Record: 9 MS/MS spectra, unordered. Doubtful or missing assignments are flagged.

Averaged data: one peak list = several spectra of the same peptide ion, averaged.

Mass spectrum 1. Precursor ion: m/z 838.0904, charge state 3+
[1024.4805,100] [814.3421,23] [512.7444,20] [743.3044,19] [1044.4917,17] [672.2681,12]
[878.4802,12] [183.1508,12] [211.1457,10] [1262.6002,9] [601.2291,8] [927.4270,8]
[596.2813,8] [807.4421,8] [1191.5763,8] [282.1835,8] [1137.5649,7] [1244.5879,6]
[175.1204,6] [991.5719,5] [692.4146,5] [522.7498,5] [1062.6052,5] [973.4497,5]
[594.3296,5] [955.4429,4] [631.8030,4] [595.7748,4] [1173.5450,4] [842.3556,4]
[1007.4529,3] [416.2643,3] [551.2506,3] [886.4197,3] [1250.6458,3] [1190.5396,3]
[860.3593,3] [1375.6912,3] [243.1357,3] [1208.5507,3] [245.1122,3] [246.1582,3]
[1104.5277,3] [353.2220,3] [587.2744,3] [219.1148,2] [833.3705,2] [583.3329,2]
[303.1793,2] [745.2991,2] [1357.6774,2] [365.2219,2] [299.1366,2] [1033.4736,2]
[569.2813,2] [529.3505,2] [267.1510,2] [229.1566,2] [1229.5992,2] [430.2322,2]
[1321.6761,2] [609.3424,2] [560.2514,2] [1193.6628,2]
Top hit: QLTEQSFDTSALEALADYIIQR (fairly high)
Modifications: none; Share of listed intensity explained: 13%; Residues whose order the peaks leave open: Q1-A11, L12-E13
Annotation:
175.12 → y1+
303.18 → y2+
416.26 → y3+
529.35 → y4+
692.41 → y5+
807.44 → y6+
878.48 → y7+
991.57 → y8+
1062.61 → y9+
1190.54 → b11-H2O+
1208.55 → b11+

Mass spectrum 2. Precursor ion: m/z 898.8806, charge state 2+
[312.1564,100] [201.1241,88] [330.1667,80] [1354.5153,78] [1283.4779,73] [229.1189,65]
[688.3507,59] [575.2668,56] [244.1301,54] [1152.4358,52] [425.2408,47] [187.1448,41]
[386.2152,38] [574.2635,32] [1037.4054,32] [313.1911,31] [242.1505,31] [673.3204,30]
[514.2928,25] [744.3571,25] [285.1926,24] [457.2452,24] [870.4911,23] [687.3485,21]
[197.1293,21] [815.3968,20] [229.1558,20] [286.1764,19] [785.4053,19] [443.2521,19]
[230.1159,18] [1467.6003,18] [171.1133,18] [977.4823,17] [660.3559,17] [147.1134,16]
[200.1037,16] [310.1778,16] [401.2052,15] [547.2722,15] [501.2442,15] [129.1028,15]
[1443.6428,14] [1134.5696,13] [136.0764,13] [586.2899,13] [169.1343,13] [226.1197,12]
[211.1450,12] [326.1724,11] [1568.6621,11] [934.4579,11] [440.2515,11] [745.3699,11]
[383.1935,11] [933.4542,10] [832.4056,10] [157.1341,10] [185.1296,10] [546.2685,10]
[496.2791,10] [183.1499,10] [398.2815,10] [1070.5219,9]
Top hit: DITLAMDC(+119.00)AASEFYK (high)
Modifications: cysteinylation on C8; Share of listed intensity explained: 55%; Protein match: Enolase (eno, P0A6P9); Taxon: Escherichia coli; Residues whose order the peaks leave open: D1-I2
Annotation:
129.10 → y1-H2O+
136.08 → Y immonium
147.11 → y1+
157.13 → int LA-CO
185.13 → int LA
201.12 → a2+
229.12 → b2+
230.12 → int AAS
286.18 → int TLA
310.18 → y2+
312.16 → b3-H2O+
330.17 → b3+
425.24 → b4-H2O+
443.25 → b4+
457.25 → y3+
496.28 → b5-H2O+
514.29 → b5+
586.29 → y4+
673.32 → y5+
744.36 → y6+
745.37 → y6+ isotope
815.40 → y7+
1037.41 → y8+
1152.44 → y9+
1283.48 → y10+
1354.52 → y11+
1467.60 → y12+

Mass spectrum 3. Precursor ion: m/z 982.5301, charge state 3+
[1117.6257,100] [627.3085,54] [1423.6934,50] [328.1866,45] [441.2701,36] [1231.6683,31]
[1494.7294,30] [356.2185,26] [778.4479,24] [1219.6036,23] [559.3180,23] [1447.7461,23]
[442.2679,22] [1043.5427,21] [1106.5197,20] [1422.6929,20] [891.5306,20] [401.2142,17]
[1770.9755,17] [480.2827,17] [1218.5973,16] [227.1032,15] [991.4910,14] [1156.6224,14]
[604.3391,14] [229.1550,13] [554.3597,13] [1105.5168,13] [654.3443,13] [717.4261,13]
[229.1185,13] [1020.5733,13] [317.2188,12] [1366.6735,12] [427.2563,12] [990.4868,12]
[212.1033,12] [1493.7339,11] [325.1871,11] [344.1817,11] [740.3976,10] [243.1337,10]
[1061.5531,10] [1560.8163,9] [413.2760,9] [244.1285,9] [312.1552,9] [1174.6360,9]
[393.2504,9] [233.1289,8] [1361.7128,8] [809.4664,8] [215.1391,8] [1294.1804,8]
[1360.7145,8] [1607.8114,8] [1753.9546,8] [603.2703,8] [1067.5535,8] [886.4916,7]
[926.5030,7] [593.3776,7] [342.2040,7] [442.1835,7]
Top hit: IDVLLYQDTIPILSEN(+0.98)PEINALYGIK (low); else IDVLLYQ(+0.98)DTIPILSENPEINALYGIK (low)
Too few site-determining ions to place the modification firmly.
Annotation for the first candidate:
229.12 → b2+
317.22 → y3+
328.19 → b3+
413.28 → a4+
441.27 → b4+
442.27 → b4+ isotope
480.28 → y4+
554.36 → b5+
559.32 → y10++
717.43 → b6+
778.45 → y7+
891.53 → y8+
1020.57 → y9+
1043.54 → b9-H2O+
1061.55 → b9+
1117.63 → y10+
1156.62 → b10-H2O+
1174.64 → b10+
1753.95 → y16-H2O+

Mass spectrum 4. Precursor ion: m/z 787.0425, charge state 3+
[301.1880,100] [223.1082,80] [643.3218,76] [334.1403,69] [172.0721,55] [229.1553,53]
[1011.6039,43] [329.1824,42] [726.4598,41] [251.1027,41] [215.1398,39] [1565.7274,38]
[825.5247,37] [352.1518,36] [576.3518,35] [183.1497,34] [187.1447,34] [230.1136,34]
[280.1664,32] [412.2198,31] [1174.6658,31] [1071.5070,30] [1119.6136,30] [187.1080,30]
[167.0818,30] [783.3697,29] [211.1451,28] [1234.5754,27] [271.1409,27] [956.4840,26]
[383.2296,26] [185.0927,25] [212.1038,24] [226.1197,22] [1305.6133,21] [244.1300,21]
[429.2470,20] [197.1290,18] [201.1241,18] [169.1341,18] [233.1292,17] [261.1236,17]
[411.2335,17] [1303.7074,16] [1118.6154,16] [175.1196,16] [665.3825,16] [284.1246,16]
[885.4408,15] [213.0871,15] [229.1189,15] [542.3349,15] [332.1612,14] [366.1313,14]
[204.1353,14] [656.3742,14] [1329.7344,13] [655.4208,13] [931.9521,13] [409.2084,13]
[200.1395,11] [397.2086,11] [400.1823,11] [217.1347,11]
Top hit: SYTL(+31.99)PSLPYAYDALEPHFDK (high)
Modifications: dioxidation on L4; Share of listed intensity explained: 31%; Protein match: Superoxide dismutase [Mn] (sodA, P00448); Taxon: Escherichia coli; Residues whose order the peaks leave open: S1-Y2, P5-L7, P8-Y9, L14-E15, P16-H17, F18-K20
Annotation:
223.11 → a2+
244.13 → y2-H2O+
251.10 → b2+
332.16 → int PYA
334.14 → b3-H2O+
352.15 → b3+
409.21 → y3+
643.32 → y5+
783.37 → y13++
885.44 → y7+
931.95 → y16++
956.48 → y8+
1071.51 → y9+
1234.58 → y10+
1305.61 → y11+
1565.73 → y13+

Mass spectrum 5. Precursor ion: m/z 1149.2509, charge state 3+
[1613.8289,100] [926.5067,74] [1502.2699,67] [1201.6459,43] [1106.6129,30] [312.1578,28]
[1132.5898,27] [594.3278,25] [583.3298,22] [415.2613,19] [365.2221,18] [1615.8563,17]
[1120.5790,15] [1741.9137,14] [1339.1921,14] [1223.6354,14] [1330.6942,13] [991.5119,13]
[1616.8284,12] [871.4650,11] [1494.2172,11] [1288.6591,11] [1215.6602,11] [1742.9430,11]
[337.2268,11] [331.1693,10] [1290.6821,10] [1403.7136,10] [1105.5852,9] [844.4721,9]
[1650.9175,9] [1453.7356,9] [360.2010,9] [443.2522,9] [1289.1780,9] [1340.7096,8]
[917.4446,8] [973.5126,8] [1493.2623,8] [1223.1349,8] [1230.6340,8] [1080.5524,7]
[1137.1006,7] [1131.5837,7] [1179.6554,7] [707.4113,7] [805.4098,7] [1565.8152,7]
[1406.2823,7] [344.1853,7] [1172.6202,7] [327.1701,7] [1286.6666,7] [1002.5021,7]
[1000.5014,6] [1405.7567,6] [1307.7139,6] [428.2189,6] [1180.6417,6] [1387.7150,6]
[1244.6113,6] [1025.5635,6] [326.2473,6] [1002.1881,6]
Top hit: ITDLPTQTMTAWMTLKPWEPLSVTLSEEAR (fairly high)
Modifications: none; Share of listed intensity explained: 48%; Residues whose order the peaks leave open: I1-L4, T6-Q7, W12-L15, P17-W18, P20-L21, S22-V23, T24-R30
Annotation:
312.16 → b3-H2O+
327.17 → int PTQ
331.17 → int TQT
415.26 → a4+
428.22 → int PTQT
443.25 → b4+
805.41 → y7+
871.47 → y15++
991.51 → y9+
1137.10 → y19++
1172.62 → y20++
1201.65 → y11+
1223.13 → y21++
1223.64 → y21++ isotope
1288.66 → y22++
1289.18 → y22++ isotope
1330.69 → y12+
1339.19 → y23++
1453.74 → y25++
1493.26 → y26-H2O++
1502.27 → y26++
1613.83 → y14+
1741.91 → y15+
1742.94 → y15+ isotope

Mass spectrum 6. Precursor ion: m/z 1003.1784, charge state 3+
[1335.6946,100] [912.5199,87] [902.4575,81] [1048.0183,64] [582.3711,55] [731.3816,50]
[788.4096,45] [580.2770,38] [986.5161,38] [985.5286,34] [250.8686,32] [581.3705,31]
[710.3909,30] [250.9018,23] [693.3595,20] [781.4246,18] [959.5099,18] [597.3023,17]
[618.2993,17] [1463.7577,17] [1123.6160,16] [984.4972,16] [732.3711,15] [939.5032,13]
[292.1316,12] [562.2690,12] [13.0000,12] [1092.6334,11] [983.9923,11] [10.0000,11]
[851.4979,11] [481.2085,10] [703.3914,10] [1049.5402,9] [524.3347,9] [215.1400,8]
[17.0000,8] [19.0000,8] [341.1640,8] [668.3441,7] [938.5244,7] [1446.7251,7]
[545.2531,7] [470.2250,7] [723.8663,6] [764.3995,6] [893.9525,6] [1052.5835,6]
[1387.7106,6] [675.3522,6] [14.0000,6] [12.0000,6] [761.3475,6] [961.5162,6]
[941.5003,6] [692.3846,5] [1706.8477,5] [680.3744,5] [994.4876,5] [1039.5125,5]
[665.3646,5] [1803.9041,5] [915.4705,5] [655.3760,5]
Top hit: LAGAKTEAK(+43.01)GAYPGWQPDANSPVMHLVR (very low); else LAGAK(+43.01)TEAKGAYPGWQPDANSPVMHLVR (very low); else (+43.01)-LAGAKTEAKGAYPGWQPDANSPVMHLVR (very low)
Too few site-determining ions to place the modification firmly.
Protein match: Cytosol non-specific dipeptidase (pepD, P15288); Taxon: Escherichia coli
Annotation for the first candidate:
292.13 → int GAY
341.16 → int PGW
524.33 → y4+
655.38 → y5+
668.34 → y12++
723.87 → y13-NH3++
732.37 → y13++
764.40 → b15-NH3++
851.50 → y7+
893.95 → y16-NH3++
902.46 → y16++
938.52 → y8+
983.99 → y17++
984.50 → y17++ isotope
1039.51 → y19-NH3++
1048.02 → y19++
1052.58 → y9+
1123.62 → y10+
1335.69 → y12+
1446.73 → y13-NH3+
1463.76 → y13+
1706.85 → y15+
1803.90 → y16+

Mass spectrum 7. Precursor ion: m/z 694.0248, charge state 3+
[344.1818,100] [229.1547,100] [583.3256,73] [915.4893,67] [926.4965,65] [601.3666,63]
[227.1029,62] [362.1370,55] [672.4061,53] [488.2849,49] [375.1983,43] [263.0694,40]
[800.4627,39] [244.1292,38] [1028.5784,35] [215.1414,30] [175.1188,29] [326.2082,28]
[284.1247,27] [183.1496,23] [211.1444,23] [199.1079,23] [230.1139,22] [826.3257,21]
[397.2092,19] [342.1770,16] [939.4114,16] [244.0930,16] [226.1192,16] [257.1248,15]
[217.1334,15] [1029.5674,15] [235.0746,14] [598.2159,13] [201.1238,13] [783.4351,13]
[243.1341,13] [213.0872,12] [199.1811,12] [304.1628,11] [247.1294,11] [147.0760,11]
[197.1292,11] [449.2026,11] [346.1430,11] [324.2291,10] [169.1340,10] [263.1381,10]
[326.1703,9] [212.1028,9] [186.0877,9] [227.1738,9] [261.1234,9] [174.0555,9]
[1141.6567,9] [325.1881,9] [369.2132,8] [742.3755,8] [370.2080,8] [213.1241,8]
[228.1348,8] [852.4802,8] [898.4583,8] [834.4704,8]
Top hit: FSEW(+47.98)VELLLDQALLAER (high)
Modifications: trioxidation on W4; Share of listed intensity explained: 32%; Protein match: Chaperone protein HtpG (htpG, P0A6Z3); Taxon: Escherichia coli; Residues whose order the peaks leave open: F1-W4, V5-E6
Annotation:
175.12 → y1+
304.16 → y2+
346.14 → b3-H2O+
375.20 → y3+
488.28 → y4+
598.22 → b4+
601.37 → y5+
672.41 → y6+
783.44 → y7-NH3+
800.46 → y7+
826.33 → b6+
898.46 → y8-NH3+
915.49 → y8+
939.41 → b7+
1028.58 → y9+
1029.57 → y9+ isotope
1141.66 → y10+

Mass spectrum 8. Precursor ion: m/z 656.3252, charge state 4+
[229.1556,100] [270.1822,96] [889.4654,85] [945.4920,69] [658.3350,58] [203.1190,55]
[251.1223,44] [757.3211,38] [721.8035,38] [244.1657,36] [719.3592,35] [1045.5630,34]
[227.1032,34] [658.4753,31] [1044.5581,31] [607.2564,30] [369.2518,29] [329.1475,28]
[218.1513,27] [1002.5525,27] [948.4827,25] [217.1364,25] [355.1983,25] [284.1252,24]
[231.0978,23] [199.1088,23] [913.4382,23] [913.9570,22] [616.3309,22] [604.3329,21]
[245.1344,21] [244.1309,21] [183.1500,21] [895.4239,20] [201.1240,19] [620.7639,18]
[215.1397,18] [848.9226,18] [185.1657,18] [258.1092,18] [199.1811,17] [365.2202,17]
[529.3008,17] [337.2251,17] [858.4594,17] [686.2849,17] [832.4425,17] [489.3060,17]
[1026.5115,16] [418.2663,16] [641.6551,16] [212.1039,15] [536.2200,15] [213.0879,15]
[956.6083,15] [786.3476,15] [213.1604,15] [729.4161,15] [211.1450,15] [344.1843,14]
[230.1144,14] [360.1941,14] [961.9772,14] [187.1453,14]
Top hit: FMQEAVPEGTGAM(+15.99)AAIIGLDDASIAK (fairly high)
Modifications: oxidation on M13; Share of listed intensity explained: 28%; Protein match: Malonyl CoA-acyl carrier protein transacylase (fabD, P0AAI9); Taxon: Escherichia coli; Residues whose order the peaks leave open: F1-E4, V6-I16, S23-I24, A25-K26
Annotation:
201.12 → y2-NH3+
212.10 → int TGA-H2O
218.15 → y2+
230.11 → int TGA
251.12 → a2+
284.13 → int PEG
329.15 → int QEA
369.25 → int AAII
418.27 → y4+
489.31 → y5+
536.22 → b4+
604.33 → y6+
607.26 → b5+
719.36 → y7+
786.35 → b7-NH3+
832.44 → y8+
889.47 → y9+
1002.55 → y10+

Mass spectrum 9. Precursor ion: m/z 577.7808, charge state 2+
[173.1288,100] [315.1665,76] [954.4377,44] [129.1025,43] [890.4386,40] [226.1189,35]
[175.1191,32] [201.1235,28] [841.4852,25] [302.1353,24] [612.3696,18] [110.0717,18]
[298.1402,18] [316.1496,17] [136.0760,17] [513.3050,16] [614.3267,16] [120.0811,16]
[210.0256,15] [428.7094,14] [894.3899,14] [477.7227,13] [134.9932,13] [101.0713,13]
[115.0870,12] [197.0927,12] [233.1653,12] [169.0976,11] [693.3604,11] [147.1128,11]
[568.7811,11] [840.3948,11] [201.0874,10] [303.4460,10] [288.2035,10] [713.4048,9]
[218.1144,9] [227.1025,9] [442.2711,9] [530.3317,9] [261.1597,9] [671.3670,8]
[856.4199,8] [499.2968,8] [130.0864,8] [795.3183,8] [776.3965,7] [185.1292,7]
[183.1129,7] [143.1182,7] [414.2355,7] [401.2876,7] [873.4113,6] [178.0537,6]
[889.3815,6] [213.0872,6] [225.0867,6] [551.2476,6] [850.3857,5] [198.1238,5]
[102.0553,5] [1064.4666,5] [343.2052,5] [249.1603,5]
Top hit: TVNM(+15.99)M(+31.99)ELIR (high)
Modifications: oxidation on M4 and dioxidation on M5; Share of listed intensity explained: 45%; Protein match: ATP synthase subunit beta (atpD, P0ABB4); Taxon: Escherichia coli; Residues whose order the peaks leave open: T1-V2
Annotation:
102.06 → E immonium
173.13 → a2+
175.12 → y1+
183.11 → b2-H2O+
201.12 → b2+
288.20 → y2+
298.14 → b3-NH3+
315.17 → b3+
401.29 → y3+
477.72 → y7++
513.31 → y4-NH3+
530.33 → y4+
568.78 → parent-H2O++
693.36 → y5+
776.40 → y6-CH4SO+
840.39 → y6+
890.44 → y7-CH4SO+
954.44 → y7+

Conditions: The sample was prepared from Escherichia coli. Fragmentation | HCD.